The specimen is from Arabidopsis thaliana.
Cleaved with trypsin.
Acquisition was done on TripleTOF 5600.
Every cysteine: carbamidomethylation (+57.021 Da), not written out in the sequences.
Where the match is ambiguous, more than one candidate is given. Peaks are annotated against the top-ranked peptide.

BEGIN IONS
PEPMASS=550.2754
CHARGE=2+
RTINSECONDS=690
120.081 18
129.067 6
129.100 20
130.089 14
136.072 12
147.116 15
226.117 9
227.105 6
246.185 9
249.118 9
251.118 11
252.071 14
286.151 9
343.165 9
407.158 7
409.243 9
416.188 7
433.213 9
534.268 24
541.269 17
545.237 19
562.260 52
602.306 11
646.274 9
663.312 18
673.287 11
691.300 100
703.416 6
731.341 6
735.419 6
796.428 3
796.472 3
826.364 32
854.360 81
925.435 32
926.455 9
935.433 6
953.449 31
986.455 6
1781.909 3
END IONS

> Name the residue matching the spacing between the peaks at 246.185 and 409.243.
The spacing of 163.058 matches tyrosine (Y), whose residue mass is 163.063.

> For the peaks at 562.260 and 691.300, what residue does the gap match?
It works out to 129.040, which fits glutamate (E) (residue mass 129.043).

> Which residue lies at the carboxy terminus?
Lysine, i.e. K.

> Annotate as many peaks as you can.
246.185 = y2, 409.243 = y3, 286.151 = b2, 433.213 = b3, 562.260 = b4, 691.300 = b5, 854.360 = b6, 953.449 = b7, 416.188 = b3-NH3, 545.237 = b4-NH3, 673.287 = b5-H2O, 935.433 = b7-H2O, 534.268 = a4, 663.312 = a5, 826.364 = a6, 925.435 = a7, 541.269 = parent-H2O++, 120.081 = F immonium

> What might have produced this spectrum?
ERFEEYVK - 99%